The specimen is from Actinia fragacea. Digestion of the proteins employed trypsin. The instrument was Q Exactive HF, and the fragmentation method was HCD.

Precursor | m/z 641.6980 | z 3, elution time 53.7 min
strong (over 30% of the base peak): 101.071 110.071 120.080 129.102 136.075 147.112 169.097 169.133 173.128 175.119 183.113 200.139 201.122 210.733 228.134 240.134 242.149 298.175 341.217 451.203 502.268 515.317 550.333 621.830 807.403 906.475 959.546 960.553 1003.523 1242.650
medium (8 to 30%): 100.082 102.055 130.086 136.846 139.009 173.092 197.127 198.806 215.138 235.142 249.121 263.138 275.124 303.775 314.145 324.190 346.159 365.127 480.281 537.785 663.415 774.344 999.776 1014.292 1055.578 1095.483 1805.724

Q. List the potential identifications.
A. QVLQVIPAAPVTALAHHSA
Estimated probability: 99%
Other possibilities: none

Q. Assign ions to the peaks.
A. 341.217 [b3]; 200.139 [a2]; 621.830 [y13^2+]; 228.134 [b2]; 1003.523 [y10]; 807.403 [y8]; 240.134 [internal-PAA]; 110.071 [imm(H)]; 101.071 [a1]; 298.175 [internal-PVT]; 1242.650 [y13]; 550.333 [b5-H2O]; 451.203 [y4]; 502.268 [y10^2+]; 906.475 [y9]; 537.785 [y11^2+]; 324.190 [b3-NH3]; 663.415 [b6-H2O]; 314.145 [y3]; 346.159 [internal-AHH]

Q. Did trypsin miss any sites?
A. It has none.

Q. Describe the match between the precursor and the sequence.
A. Referenced to the computed m/z of 641.6985, the error is -0.8 ppm.

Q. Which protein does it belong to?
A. Lethal(2) giant larvae protein homolog 1-like isoform X1 (LOC116296285, A0A6P8I5D4, Actinia tenebrosa), residues 575 to 593.